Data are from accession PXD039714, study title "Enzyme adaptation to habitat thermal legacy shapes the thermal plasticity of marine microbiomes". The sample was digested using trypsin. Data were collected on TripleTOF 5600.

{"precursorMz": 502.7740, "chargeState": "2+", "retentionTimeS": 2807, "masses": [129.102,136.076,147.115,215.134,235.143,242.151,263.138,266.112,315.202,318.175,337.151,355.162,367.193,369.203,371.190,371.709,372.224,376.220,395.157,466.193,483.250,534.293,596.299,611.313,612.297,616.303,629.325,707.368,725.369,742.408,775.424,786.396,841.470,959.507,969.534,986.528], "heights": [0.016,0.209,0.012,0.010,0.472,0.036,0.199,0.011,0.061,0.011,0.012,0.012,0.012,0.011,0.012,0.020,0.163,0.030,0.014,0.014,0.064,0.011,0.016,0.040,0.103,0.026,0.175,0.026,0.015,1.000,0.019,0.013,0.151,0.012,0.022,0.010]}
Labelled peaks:
- 742.41: y7+
- 235.14: a2+
- 136.08: imm. Y
- 263.14: b2+
- 629.33: y6+
- 372.22: y4+
- 841.47: y8+
- 612.30: y6-NH3+
- 483.25: y5-H2O+
- 315.20: y3+
- 611.31: y6-H2O+
- 242.15: internal-LQ
- 376.22: b3+
- 616.30: b5-NH3+
- 371.71: y7++
- 129.10: y1-H2O+
- 147.12: y1+
- 371.19: internal-LQE
- 355.16: internal-EGPA
Interpretation: YVLQEGPAK, good; or YVIQEGPAK, speculative
Mods: none
Formula: C46H73N11O14
Precursor mass error: -0.4 ppm
Backbone bonds with an ion: 6 of 8
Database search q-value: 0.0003
Precursor neutral mass: 1003.533 Da